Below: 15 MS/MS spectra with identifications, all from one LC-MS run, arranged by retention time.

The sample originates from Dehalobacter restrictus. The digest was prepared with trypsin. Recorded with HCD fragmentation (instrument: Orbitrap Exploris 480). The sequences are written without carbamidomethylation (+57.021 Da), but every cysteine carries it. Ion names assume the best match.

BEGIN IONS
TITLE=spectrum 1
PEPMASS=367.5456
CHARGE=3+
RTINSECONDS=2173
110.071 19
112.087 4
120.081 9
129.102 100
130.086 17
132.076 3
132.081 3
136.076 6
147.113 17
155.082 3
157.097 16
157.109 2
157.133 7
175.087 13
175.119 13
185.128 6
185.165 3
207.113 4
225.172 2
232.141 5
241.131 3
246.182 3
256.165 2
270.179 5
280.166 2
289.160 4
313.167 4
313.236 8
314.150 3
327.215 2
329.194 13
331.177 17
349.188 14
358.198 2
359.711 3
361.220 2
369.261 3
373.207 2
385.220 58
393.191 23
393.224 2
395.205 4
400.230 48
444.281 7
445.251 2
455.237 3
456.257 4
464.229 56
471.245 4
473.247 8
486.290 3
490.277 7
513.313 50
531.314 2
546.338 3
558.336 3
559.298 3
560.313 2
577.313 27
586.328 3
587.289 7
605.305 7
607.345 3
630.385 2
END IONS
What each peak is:
y1 +K: 147.113
y5: 531.314
y6 +V: 630.385
b4: 471.245
y1-H2O: 129.102
y1-NH3: 130.086
y5-H2O: 513.313
Imm-H: 110.071
Match: HPVHVLEAAK 90%
Explained intensity: 31%; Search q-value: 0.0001; Source protein: Probable transaldolase (fsa, A0A857DM02); Species: Dehalobacter restrictus; Precursor neutral mass: 1099.615 Da

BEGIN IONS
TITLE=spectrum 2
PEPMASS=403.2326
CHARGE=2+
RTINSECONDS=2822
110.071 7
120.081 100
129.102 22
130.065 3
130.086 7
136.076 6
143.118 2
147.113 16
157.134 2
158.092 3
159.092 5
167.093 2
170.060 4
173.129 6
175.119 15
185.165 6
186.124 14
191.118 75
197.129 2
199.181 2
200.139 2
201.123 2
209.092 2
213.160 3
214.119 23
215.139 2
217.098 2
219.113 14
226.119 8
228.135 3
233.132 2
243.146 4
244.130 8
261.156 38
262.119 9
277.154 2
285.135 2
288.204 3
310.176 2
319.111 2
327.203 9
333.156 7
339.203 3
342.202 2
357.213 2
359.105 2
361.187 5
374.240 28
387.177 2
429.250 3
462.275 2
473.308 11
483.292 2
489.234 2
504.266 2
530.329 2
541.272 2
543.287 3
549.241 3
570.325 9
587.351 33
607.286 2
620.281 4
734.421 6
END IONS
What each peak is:
y1 +K: 147.113
y2 +N: 261.156
y3 +I: 374.240
y4 +V: 473.308
y5 +N: 587.351
y6 +F: 734.421
b2 +AF: 219.113
b3 +N: 333.156
y1-H2O: 129.102
y1-NH3: 130.086
y2-H2O: 243.146
y2-NH3: 244.130
y3-NH3: 357.213
y5-NH3: 570.325
a2: 191.118
int. VI-CO: 185.165
int. NV-CO: 186.124
int. IN-CO: 200.139
int. VI: 213.160
int. NV: 214.119
int. IN: 228.135
int. FN: 262.119
int. NVI: 327.203
int. FNV: 361.187
Imm-F: 120.081
Match: AFNVINK 99%
Explained intensity: 79%; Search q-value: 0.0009; Source protein: 4Fe-4S ferredoxin (GQ588_08590, A0A857DJY7); Species: Dehalobacter restrictus; Precursor neutral mass: 804.451 Da

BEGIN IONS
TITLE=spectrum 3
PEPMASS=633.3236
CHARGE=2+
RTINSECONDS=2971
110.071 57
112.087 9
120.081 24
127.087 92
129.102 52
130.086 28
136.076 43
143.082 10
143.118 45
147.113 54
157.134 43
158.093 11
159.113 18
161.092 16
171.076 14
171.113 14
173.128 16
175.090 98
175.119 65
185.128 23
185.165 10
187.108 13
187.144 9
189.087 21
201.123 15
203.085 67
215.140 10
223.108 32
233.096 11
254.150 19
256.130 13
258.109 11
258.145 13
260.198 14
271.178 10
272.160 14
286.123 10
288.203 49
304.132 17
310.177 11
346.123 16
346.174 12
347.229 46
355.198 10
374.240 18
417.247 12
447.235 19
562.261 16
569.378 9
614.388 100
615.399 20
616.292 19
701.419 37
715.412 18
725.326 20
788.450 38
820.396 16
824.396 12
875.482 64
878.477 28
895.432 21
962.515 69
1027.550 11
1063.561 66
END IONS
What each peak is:
y1 +K: 147.113
y2 +L: 260.198
y3 +S: 347.229
y6 +PGI: 614.388
y7 +S: 701.419
y8 +S: 788.450
y9 +S: 875.482
y10 +S: 962.515
y11 +T: 1063.561
b2 +AM: 203.085
b3 +T: 304.132
y1-H2O: 129.102
y1-NH3: 130.086
b3-H2O: 286.123
a2: 175.090
int. GIS: 258.145
int. SPGI: 355.198
Match: AMTSSSSPGISLK 99%
Explained intensity: 44%; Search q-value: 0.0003; Source protein: 3-methyl-2-oxobutanoate dehydrogenase subunit VorB (vorB, A0A857DJL7); Species: Dehalobacter restrictus; Precursor neutral mass: 1264.633 Da

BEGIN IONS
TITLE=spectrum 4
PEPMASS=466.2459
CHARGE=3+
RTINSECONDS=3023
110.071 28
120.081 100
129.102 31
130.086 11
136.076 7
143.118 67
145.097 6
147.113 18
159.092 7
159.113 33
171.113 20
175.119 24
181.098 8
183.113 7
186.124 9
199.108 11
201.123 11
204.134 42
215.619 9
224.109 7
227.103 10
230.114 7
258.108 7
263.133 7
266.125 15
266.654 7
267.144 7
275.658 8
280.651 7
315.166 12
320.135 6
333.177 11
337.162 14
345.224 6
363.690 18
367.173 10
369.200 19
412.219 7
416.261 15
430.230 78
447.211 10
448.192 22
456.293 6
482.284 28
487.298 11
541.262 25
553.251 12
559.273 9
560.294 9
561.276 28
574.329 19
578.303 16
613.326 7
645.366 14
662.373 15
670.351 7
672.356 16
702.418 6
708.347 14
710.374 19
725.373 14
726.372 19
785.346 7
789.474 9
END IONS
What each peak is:
y1 +K: 147.113
y2 +G: 204.134
y3 +E: 333.177
y4 +P: 430.230
y4++: 215.619
y5 +E: 559.273
y6 +L: 672.356
b3 +QAH: 337.162
b5 +QL: 578.303
b6 +F: 725.373
y1-H2O: 129.102
y1-NH3: 130.086
y2-H2O: 186.124
y3-H2O: 315.166
y4-H2O: 412.219
y5-H2O: 541.262
b3-NH3: 320.135
b4-H2O: 447.211
b4-NH3: 448.192
b4-H2O++: 224.109
b5-H2O: 560.294
b5-NH3: 561.276
b5-H2O++: 280.651
b6-NH3: 708.347
int. EP-CO: 199.108
int. EP: 227.103
int. HQ: 266.125
Imm-H: 110.071
Imm-F: 120.081
Match: QAHQLFLEPEGK 99%
Explained intensity: 55%; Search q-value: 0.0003; Source protein: tRNA uridine 5-carboxymethylaminomethyl modification enzyme MnmG (mnmG, A0A857DPC1); Species: Dehalobacter restrictus; Precursor neutral mass: 1395.716 Da
Looks chimeric with: GLQEM(ox)NPMLGHR, charge 3, m/z 466.89; its peaks: b2 171.113, y1 175.119, y3 369.200, y4 482.284, y5 613.326, y6 710.374

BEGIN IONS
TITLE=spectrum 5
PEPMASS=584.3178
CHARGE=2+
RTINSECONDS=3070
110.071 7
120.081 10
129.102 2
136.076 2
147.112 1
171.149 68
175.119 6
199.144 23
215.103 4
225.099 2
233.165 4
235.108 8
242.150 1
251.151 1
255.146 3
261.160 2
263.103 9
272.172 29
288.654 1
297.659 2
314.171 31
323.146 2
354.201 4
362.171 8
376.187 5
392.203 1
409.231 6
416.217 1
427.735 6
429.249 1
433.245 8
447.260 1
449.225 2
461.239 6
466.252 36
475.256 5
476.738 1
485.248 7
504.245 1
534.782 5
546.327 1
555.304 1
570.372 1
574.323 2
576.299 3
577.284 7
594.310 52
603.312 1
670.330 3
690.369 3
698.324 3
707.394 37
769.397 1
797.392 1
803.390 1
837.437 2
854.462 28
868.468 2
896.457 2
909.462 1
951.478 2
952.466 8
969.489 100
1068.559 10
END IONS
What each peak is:
y1 +R: 175.119
y2 +P: 272.172
y3 +H: 409.231
y4 +G: 466.252
y5 +Q: 594.310
y5++: 297.659
y6 +L: 707.394
y6++: 354.201
y7 +F: 854.462
y7++: 427.735
y8 +D: 969.489
y8++: 485.248
y9 +V: 1068.559
y9++: 534.782
b2 +VV: 199.144
b3 +D: 314.171
b4 +F: 461.239
b5 +L: 574.323
b8 +QGH: 896.457
y2-NH3: 255.146
y3-NH3: 392.203
y4-NH3: 449.225
y5-NH3: 577.284
y6-NH3: 690.369
y7-NH3: 837.437
y8-H2O: 951.478
y8-NH3: 952.466
y8-NH3++: 476.738
a2: 171.149
a4: 433.245
a5: 546.327
a8: 868.468
int. VD: 215.103
int. FL-CO: 233.165
int. DF-CO: 235.108
int. LQ: 242.150
int. FL: 261.160
int. DF: 263.103
int. QGH: 323.146
int. VDF: 362.171
int. DFL: 376.187
int. VDFL: 475.256
int. DFLQ: 504.245
Imm-H: 110.071
Imm-F: 120.081
Match: VVDFLQGHPR 99%
Explained intensity: 95%; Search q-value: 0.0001; Source protein: Homocysteine synthase (GQ588_12630, A0A857DKU1); Species: Dehalobacter restrictus; Precursor neutral mass: 1166.621 Da

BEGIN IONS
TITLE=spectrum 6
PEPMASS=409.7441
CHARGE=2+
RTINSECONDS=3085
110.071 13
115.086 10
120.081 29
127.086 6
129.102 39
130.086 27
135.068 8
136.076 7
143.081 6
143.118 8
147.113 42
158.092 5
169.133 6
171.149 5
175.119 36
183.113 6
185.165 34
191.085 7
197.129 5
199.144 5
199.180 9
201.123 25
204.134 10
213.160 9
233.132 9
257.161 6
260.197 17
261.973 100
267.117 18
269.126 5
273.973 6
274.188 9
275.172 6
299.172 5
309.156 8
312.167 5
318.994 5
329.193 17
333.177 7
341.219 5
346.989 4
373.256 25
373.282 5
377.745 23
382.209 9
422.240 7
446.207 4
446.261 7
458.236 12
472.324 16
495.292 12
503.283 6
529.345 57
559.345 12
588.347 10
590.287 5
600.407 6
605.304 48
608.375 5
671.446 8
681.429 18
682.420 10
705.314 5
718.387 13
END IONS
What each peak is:
y1 +K: 147.113
y2 +L: 260.197
y3 +L: 373.282
y5 +NL: 600.407
y6 +A: 671.446
b4: 446.207
y1-H2O: 129.102
y1-NH3: 130.086
b3-CH4SO: 269.126
b4-CH4SO: 382.209
b5-CH4SO: 495.292
b6-CH4SO: 608.375
a2: 191.085
prec-CH4SO++: 377.745
Match: M(ox)ANLLLK 90%
Explained intensity: 23%; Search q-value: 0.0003; Source protein: AMP-binding protein (GQ588_07940, A0A857DJM7); Species: Dehalobacter restrictus; Precursor neutral mass: 817.474 Da
Looks chimeric with: VLFEGPR, charge 2, m/z 409.23; its peaks: y1 175.119, b2 213.160, y3 329.193, y4 458.236, y5 605.304, y6 718.387

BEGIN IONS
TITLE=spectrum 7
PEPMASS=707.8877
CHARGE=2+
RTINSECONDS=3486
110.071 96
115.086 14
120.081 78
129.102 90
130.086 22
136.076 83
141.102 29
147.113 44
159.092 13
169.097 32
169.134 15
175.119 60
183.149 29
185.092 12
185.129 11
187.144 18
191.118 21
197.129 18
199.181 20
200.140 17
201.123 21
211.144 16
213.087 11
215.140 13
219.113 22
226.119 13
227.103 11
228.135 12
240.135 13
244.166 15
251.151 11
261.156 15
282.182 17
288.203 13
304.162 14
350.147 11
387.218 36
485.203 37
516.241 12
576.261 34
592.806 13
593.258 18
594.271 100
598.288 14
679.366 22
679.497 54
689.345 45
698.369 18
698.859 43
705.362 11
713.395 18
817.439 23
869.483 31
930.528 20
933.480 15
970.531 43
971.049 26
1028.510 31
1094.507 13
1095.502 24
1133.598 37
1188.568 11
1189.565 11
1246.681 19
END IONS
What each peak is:
y1 +R: 175.119
y7: 713.395
y9 +GV: 869.483
y10 +T: 970.531
y11 +Y: 1133.598
y12 +L: 1246.681
b2 +AP: 169.097
b3 +L: 282.182
a2: 141.102
Imm-Y: 136.076
Match: APLYTGVVEGVGPR 90%
Explained intensity: 21%; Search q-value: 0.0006; Source protein: tRNA uridine 5-carboxymethylaminomethyl modification enzyme MnmG (mnmG, A0A857DPC1); Species: Dehalobacter restrictus; Precursor neutral mass: 1413.761 Da

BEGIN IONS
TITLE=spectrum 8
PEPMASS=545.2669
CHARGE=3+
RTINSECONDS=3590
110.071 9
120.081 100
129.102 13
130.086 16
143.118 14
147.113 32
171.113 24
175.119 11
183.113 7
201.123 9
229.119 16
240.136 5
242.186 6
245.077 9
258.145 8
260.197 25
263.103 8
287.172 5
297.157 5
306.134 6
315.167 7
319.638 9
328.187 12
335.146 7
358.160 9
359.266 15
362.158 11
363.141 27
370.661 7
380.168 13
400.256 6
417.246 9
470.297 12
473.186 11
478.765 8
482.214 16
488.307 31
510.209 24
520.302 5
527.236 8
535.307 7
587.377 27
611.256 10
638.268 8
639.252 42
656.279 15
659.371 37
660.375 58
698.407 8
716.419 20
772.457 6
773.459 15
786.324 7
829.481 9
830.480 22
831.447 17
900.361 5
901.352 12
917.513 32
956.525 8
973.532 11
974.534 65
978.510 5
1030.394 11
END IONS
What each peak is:
y1 +K: 147.113
y2 +L: 260.197
y3 +V: 359.266
y4 +E: 488.307
y5 +V: 587.377
y6 +E: 716.419
y7 +D: 831.447
y8 +F: 978.510
b3 +QNH: 380.168
b4 +F: 527.236
b5 +E: 656.279
b10++: 638.268
y1-H2O: 129.102
y1-NH3: 130.086
y2-H2O: 242.186
y4-H2O: 470.297
y6-H2O: 698.407
b3-H2O: 362.158
b3-NH3: 363.141
b4-NH3: 510.209
b5-NH3: 639.252
b5-H2O++: 319.638
b6-NH3: 786.324
b7-H2O: 900.361
b7-NH3: 901.352
b8-NH3: 1030.394
int. EV-CO: 201.123
int. EV: 229.119
int. DE: 245.077
int. FD: 263.103
int. VEV: 328.187
int. EVE: 358.160
int. DEVE: 473.186
Imm-H: 110.071
Imm-F: 120.081
Match: QNHFEFDEVEVLK 99%
Explained intensity: 58%; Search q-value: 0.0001; Source protein: ATP-binding cassette domain-containing protein (GQ588_08185, A0A857DH07); Species: Dehalobacter restrictus; Precursor neutral mass: 1632.779 Da
Looks chimeric with: LGSGLLELER, charge 2, m/z 543.81; its peaks: b2 171.113, y1 175.119, b3 258.145, b4 315.167, y3 417.246, y5 659.371, y6 772.457, y7 829.481, y9 973.532

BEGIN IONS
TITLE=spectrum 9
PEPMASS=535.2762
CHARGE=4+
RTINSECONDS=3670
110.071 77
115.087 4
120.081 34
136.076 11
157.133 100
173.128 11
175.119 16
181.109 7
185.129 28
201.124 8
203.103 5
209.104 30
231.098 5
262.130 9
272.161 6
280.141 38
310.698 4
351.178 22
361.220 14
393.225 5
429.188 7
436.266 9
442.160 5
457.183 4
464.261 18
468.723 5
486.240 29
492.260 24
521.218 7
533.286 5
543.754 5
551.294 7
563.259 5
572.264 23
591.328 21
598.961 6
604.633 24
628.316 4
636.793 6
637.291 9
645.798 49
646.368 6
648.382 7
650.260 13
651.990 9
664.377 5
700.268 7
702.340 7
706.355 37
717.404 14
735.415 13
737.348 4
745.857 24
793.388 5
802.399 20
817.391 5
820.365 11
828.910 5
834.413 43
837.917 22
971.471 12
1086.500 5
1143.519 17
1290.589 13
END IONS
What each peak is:
y1 +R: 175.119
y3 +SV: 361.220
y4 +M: 492.260
y5 +V: 591.328
y6 +D: 706.355
y7 +Q: 834.413
y8 +H: 971.471
y8++: 486.240
y9 +D: 1086.500
y9++: 543.754
y10 +G: 1143.519
y10++: 572.264
y11 +F: 1290.589
y11++: 645.798
y12++ +I: 702.340
y13++ +S: 745.857
y14++ +L: 802.399
y15++ +A: 837.917
y16+++ +H: 604.633
y17+++ +A: 628.316
y18+++ +A: 651.990
b2 +AL: 185.129
b5 +AAH: 464.261
b7 +AL: 648.382
b8 +S: 735.415
y7-NH3: 817.391
y10-H2O++: 563.259
y11-H2O++: 636.793
y11-NH3++: 637.291
y13-NH3++: 737.348
y14-H2O++: 793.388
y15-H2O++: 828.910
b8-H2O: 717.404
a2: 157.133
a5: 436.266
int. LS-CO: 173.128
int. AH-CO: 181.109
int. LS: 201.124
int. AH: 209.104
int. ALS: 272.161
int. AAH: 280.141
int. AAHA: 351.178
int. LAAH: 393.225
int. FGDH: 457.183
Imm-H: 110.071
Imm-F: 120.081
Match: ALAAHALSIFGDHQDVMSVR 99%
Explained intensity: 88%; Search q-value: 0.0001; Source protein: Pyruvate:ferredoxin oxidoreductase (nifJ, A0A857DFJ8); Species: Dehalobacter restrictus; Precursor neutral mass: 2137.076 Da

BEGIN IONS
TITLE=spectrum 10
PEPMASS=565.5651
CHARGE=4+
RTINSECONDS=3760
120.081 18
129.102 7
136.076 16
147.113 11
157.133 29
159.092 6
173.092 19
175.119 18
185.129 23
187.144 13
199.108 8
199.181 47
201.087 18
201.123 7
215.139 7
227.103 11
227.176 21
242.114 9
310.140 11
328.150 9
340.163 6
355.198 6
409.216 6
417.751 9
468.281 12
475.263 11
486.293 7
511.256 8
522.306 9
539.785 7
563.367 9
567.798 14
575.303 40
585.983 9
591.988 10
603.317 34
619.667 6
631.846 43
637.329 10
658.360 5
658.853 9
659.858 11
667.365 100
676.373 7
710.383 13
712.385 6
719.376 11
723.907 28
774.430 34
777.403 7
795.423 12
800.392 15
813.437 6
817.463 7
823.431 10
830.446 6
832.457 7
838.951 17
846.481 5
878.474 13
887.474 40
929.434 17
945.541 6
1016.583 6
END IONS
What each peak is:
y1 +K: 147.113
y4 +LFR: 563.367
y6++ +RD: 417.751
y7++ +D: 475.263
y8++ +E: 539.785
y9++ +A: 575.303
y10++ +L: 631.846
y11++ +A: 667.365
y12++ +I: 723.907
y13++ +T: 774.430
y14++ +E: 838.951
y15++ +P: 887.474
y15+++: 591.988
b2 +IL: 227.176
b5 +GTT: 486.293
b7 +PE: 712.385
b8 +T: 813.437
y1-H2O: 129.102
y6-NH3: 817.463
y11-H2O++: 658.360
y11-NH3++: 658.853
y14-NH3++: 830.446
y15-H2O++: 878.474
b5-H2O: 468.281
b8-H2O: 795.423
a2: 199.181
int. AE-CO: 173.092
int. TI-CO: 187.144
int. TP: 199.108
int. AE: 201.087
int. TI: 215.139
int. PE: 227.103
int. TPE-H2O: 310.140
int. TPE: 328.150
Imm-F: 120.081
Match: ILGTTPETIALAEDRDLFRK 99%
Explained intensity: 66%; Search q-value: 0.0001; Source protein: Carbamoyl-phosphate synthase large subunit (carB, A0A857DFD0); Species: Dehalobacter restrictus; Precursor neutral mass: 2258.231 Da
Looks chimeric with: IALLNLM(ox)PTK, charge 2, m/z 565.34; its peaks: b2 185.129, y6 719.376, y7 832.457, y8 945.541, y9 1016.583

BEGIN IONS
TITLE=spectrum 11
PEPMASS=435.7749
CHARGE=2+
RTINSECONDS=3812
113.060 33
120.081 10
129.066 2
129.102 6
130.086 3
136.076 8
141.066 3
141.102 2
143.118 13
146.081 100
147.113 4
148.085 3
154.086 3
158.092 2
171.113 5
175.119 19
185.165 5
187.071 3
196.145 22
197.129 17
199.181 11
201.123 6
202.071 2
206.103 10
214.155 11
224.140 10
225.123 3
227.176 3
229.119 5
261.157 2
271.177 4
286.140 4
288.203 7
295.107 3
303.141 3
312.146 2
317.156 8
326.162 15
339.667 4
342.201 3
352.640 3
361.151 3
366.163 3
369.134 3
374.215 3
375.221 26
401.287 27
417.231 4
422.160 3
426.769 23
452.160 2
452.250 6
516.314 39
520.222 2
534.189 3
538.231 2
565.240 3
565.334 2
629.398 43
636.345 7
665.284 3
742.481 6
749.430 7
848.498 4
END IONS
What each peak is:
y1 +R: 175.119
y2 +I: 288.203
y3 +L: 401.287
y4 +D: 516.314
y5 +L: 629.398
y6 +L: 742.481
y1-NH3: 158.092
y2-NH3: 271.177
b2-H2O: 224.140
b2-NH3: 225.123
b4-H2O: 452.250
b5-H2O: 565.334
a2: 214.155
prec-H2O++: 426.769
int. LLD: 342.201
Match: QLLDLIR 98%
Explained intensity: 34%; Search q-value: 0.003; Source protein: PhoH-like protein (GQ588_03310, A0A857DGU7); Species: Dehalobacter restrictus; Precursor neutral mass: 869.535 Da

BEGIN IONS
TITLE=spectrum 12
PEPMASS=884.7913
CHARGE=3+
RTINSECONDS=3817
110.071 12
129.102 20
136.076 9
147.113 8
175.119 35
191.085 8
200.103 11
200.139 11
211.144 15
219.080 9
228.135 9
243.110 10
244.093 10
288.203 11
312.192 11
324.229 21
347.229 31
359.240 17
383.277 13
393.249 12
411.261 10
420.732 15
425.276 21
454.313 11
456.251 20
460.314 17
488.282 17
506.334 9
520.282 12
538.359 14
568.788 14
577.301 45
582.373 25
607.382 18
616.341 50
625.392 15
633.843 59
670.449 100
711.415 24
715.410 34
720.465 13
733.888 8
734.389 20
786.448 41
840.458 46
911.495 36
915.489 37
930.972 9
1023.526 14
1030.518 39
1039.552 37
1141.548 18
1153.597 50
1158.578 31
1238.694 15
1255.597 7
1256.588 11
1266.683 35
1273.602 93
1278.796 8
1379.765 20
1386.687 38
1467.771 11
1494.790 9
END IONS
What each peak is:
y1 +R: 175.119
y2 +I: 288.203
y3 +A: 359.240
y4 +E: 488.282
y5 +Q: 616.341
y6 +V: 715.410
y7 +A: 786.448
y8 +E: 915.489
y9 +D: 1030.518
y10 +Q: 1158.578
y11 +D: 1273.602
y12 +I: 1386.687
b3 +RIL: 383.277
b4 +A: 454.313
b5 +Q: 582.373
b6 +E: 711.415
b7 +E: 840.458
b7++: 420.732
b8 +A: 911.495
b8++: 456.251
b9 +Q: 1039.552
b9++: 520.282
b10 +N: 1153.597
b10++: 577.301
b11 +L: 1266.683
b11++: 633.843
b12 +I: 1379.765
b13 +D: 1494.790
y10-NH3: 1141.548
y11-H2O: 1255.597
b10-NH3++: 568.788
a11: 1238.694
int. AQ: 200.103
int. NL-CO: 200.139
int. NL: 228.135
int. QN: 243.110
int. DQ: 244.093
Match: RILAQEEAQNLIDQDEAVQEAIR 99%
Explained intensity: 69%; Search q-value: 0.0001; Source protein: ATP-dependent protease ATPase subunit HslU (hslU, A0A857DI80); Species: Dehalobacter restrictus; Precursor neutral mass: 2651.352 Da

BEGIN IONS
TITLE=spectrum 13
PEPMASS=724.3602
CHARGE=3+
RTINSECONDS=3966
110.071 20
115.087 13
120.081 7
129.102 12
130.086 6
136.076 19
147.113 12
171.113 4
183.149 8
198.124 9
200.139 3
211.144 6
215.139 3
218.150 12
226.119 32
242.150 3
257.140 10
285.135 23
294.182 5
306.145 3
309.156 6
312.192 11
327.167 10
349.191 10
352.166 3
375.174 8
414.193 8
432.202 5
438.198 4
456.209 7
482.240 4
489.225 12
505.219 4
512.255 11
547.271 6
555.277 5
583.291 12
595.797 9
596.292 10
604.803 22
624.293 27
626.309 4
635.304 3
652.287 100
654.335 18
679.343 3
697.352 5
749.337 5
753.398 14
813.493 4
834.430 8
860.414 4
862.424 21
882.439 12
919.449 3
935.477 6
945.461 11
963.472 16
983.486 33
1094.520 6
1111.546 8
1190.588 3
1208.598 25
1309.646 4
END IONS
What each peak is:
y1 +K: 147.113
y2 +A: 218.150
y3 +M: 349.191
y4 +Y: 512.255
y5 +A: 583.291
y7 +VA: 753.398
y8 +E: 882.439
y9 +T: 983.486
y10 +Q: 1111.546
y11 +P: 1208.598
y11++: 604.803
y12 +T: 1309.646
b2 +HF: 285.135
b3 +F: 432.202
b4 +G: 489.225
b5 +Y: 652.287
b6 +P: 749.337
b6++: 375.174
b7 +I: 862.424
b8 +T: 963.472
b8++: 482.240
y1-H2O: 129.102
y1-NH3: 130.086
y2-H2O: 200.139
y10-NH3: 1094.520
y10-H2O++: 547.271
y11-H2O: 1190.588
y11-H2O++: 595.797
y11-NH3++: 596.292
b3-H2O: 414.193
b8-H2O: 945.461
a2: 257.140
a5: 624.293
a7: 834.430
a8: 935.477
int. VA: 171.113
int. PI-CO: 183.149
int. PQ-CO: 198.124
int. PI: 211.144
int. IT: 215.139
int. PQ: 226.119
int. VAA: 242.150
int. PIT-H2O: 294.182
int. AAY: 306.145
int. TPQ-H2O: 309.156
int. PIT: 312.192
int. TPQ: 327.167
int. FFG: 352.166
int. PQTE: 456.209
int. PQTEV: 555.277
Imm-H: 110.071
Imm-F: 120.081
Imm-Y: 136.076
Match: HFFGYPITPQTEVAAYMAK 99%
Explained intensity: 91%; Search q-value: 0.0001; Source protein: 3-methyl-2-oxobutanoate dehydrogenase subunit VorB (vorB, A0A857DJL7); Species: Dehalobacter restrictus; Precursor neutral mass: 2170.059 Da

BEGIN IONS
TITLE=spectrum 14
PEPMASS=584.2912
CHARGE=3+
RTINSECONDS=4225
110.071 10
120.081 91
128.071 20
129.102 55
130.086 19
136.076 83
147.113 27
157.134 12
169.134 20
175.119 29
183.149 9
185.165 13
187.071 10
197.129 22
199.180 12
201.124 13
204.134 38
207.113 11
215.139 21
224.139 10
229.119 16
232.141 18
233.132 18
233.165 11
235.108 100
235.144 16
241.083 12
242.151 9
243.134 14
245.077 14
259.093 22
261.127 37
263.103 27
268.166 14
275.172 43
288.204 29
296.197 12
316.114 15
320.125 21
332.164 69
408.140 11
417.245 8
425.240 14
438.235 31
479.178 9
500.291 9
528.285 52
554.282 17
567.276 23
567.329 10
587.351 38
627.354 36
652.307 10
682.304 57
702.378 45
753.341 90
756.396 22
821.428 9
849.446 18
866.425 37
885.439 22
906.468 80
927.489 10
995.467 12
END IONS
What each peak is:
y1 +K: 147.113
y2 +G: 204.134
y3 +A: 275.172
y4 +Y: 438.235
y5 +E: 567.276
y6 +D: 682.304
y7 +A: 753.341
y8 +L: 866.425
y9 +E: 995.467
b2 +M(ox)I: 261.127
b3 +A: 332.164
b5 +PV: 528.285
b6 +V: 627.354
b7 +E: 756.396
b8 +E: 885.439
y1-H2O: 129.102
y1-NH3: 130.086
b2-CH4SO: 197.129
b3-CH4SO: 268.166
a2: 233.132
a5: 500.291
int. AD: 187.071
int. VE-CO: 201.124
int. YA-CO: 207.113
int. EL-CO: 215.139
int. VE: 229.119
int. YA: 235.108
int. EE-H2O: 241.083
int. EL: 243.134
int. DE: 245.077
int. EE: 259.093
int. PVV: 296.197
int. ADE: 316.114
int. DEY: 408.140
int. PVVE: 425.240
int. ADEY: 479.178
int. PVVEE: 554.282
Imm-Y: 136.076
Match: M(ox)IAPVVEELADEYAGK 99%
Explained intensity: 66%; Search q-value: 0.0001; Source protein: Thioredoxin (trxA, A0A857DJF5); Species: Dehalobacter restrictus; Precursor neutral mass: 1749.852 Da

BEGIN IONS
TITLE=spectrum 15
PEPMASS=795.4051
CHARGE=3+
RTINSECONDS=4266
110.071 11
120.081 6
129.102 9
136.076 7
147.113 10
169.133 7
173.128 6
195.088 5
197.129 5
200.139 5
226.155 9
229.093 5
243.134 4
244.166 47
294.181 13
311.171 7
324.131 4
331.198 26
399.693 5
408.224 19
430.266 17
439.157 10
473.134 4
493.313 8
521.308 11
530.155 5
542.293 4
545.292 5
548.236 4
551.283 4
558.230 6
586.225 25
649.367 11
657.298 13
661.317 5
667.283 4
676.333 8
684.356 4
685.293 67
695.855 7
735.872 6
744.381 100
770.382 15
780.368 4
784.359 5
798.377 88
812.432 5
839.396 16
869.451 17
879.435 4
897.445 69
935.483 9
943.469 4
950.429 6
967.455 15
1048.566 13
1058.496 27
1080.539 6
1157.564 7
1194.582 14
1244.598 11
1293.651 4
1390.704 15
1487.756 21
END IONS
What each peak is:
y1 +K: 147.113
y2 +P: 244.166
y3 +S: 331.198
y4 +V: 430.266
y5 +D: 545.292
y6 +M: 676.333
y7 +Y: 839.396
y8 +Q: 967.455
y9 +I: 1080.539
y10 +N: 1194.582
y11 +V: 1293.651
y12 +P: 1390.704
y12++: 695.855
y13 +P: 1487.756
y13++: 744.381
b2 +HG: 195.088
b3 +E: 324.131
b4 +D: 439.157
b5 +F: 586.225
b6 +V: 685.293
b7 +L: 798.377
b7++: 399.693
b8 +V: 897.445
y1-H2O: 129.102
y2-H2O: 226.155
y8-NH3: 950.429
y13-NH3++: 735.872
b6-H2O: 667.283
b7-H2O: 780.368
b8-H2O: 879.435
a5: 558.230
a6: 657.298
a7: 770.382
a8: 869.451
int. VP-CO: 169.133
int. VP: 197.129
int. VPP: 294.181
int. PVN: 311.171
int. PPVN: 408.224
int. PPVNI: 521.308
int. PPVNIQ: 649.367
Imm-H: 110.071
Imm-F: 120.081
Imm-Y: 136.076
Match: HGEDFVLVPPVNIQYMDVSPK 99%
Explained intensity: 85%; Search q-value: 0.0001; Source protein: DNA-directed RNA polymerase subunit beta (rpoB, A0A857DHC9); Species: Dehalobacter restrictus; Precursor neutral mass: 2383.193 Da
Looks chimeric with: TVNNIIGDVLFQEK, charge 2, m/z 795.43; its peaks: b5 542.293, y4 551.283, y8 935.483, y9 1048.566